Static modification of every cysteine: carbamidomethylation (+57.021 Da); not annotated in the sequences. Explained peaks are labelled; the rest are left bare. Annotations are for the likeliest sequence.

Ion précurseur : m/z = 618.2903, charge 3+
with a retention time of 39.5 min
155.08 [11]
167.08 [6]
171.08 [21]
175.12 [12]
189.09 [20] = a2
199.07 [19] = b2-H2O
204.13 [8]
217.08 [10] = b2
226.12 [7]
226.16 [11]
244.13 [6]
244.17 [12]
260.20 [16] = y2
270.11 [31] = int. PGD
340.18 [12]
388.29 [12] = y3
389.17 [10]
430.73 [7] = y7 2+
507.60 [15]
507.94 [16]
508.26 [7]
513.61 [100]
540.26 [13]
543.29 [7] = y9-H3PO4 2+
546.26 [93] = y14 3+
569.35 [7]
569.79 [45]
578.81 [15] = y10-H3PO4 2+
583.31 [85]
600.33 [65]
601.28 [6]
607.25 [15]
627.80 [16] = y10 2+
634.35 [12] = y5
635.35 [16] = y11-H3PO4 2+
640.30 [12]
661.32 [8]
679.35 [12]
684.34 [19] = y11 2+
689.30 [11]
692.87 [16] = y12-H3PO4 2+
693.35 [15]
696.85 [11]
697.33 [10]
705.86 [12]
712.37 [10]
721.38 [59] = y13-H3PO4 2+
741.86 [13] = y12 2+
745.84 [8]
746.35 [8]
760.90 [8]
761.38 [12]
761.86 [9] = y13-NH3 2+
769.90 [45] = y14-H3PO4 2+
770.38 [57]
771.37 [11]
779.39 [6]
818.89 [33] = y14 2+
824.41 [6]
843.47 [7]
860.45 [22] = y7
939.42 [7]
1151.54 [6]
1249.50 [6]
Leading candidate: ESPGDLARS(+79.97)PEMDKLK - 99%
Modifications: phosphorylation on S9 | Elemental formula: C74H126N21O30PS | Theoretical neutral mass: 1851.8438 Da | Explained intensity: 40% | Cleavages seen: 8 of 15 | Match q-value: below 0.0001 | Protein match: Zinc finger ZZ-type and EF-hand domain-containing protein 1 (Zzef1, Q5SSH7) | Taxon: Mus musculus | Precursor neutral mass: 1851.849 Da

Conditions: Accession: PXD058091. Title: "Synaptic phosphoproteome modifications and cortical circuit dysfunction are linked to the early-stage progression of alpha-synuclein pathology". In terms of species, the sample is from Mus musculus. Recorded for this sample: strain: C57; material: sensorimotor cortex homogenate; treatment: monomeric alpha-synuclein (control); time: 3 months post-injection; extract: phosphopeptide enrichment (PolyMAC). Enzyme used for proteolysis: trypsin. Acquisition details: instrument Orbitrap Fusion Lumos, fragmentation HCD.